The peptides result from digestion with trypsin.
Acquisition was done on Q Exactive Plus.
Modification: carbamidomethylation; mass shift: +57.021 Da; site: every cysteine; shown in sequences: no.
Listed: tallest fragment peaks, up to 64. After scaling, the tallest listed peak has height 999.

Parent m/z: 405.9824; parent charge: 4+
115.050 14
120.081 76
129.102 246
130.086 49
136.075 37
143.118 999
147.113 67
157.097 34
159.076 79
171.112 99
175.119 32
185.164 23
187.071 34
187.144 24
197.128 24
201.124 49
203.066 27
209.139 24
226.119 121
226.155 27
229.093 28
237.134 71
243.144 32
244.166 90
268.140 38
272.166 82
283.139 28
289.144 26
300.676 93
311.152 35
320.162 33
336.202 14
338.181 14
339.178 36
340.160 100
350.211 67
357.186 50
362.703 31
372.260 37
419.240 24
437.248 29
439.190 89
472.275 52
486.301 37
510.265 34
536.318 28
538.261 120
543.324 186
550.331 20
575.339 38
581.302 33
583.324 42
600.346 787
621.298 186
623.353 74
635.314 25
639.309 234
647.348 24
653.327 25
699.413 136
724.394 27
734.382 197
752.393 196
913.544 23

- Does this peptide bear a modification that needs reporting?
  No modification to report.

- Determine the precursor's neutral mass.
  Neutral mass: 1619.900 Da; formula: (m/z − 1.00728) × 4.

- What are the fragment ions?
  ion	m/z
y(1)	147.113
y(2)	244.166
y(3)	372.260
y(4)	486.301
y(5)	543.324
y(5)++	272.166
y(6)	600.346
y(6)++	300.676
y(7)	699.413
y(7)++	350.211
y(9)	913.544
y(11)++	575.339
b(2)	171.112
y(1)-H2O	129.102
y(1)-NH3	130.086
y(2)-H2O	226.155
y(6)-NH3	583.324
a(2)	143.118
internal-GG	115.050
internal-VG	157.097
internal-IS	201.124
internal-SD	203.066
internal-VH-CO	209.139
internal-GGN	229.093
internal-VH	237.134
internal-NK	243.144
internal-VHV	336.202
internal-HVT	338.181
internal-GGNK	357.186
internal-VHVT	437.248
internal-SDVH	439.190

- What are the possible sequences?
  #1 GISDVHVTLVGGNKPK | near certain